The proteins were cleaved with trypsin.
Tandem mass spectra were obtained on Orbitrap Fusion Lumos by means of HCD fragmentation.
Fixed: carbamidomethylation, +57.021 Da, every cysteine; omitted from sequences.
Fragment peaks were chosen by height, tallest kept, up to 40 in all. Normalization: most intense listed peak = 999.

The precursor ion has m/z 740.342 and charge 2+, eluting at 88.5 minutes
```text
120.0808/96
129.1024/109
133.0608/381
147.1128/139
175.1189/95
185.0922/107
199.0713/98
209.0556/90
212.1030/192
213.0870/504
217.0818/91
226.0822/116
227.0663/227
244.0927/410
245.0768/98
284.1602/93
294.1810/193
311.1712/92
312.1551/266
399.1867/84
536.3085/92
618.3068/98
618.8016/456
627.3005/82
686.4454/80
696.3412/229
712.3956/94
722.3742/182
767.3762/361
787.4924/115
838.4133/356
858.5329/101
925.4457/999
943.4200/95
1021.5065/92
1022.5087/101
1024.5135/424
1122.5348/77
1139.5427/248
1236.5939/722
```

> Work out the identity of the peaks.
[(120.08, "imm F"), (129.10, "y1-18"), (147.11, "y1"), (185.09, "int PN[Deamidated]-28"), (213.09, "int PN[Deamidated]"), (226.08, "b2-18"), (227.07, "b2-17"), (244.09, "b2"), (294.18, "y2"), (312.16, "int PN[Deamidated]V"), (399.19, "int PN[Deamidated]VS"), (536.31, "y4"), (618.80, "y11^2"), (696.34, "y5"), (767.38, "y6"), (838.41, "y7"), (925.45, "y8"), (1024.51, "y9"), (1139.54, "y10"), (1236.59, "y11")]

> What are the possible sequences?
DQPN[Deamidated]VSAACLEFK
Confidence: very high, 99%
Could also be: none close

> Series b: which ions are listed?
b2.

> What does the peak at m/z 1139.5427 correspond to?
You are looking at y10 at m/z 1139.5427, which corresponds to the last 10 residues (NVSAACLEFK), charge 1+.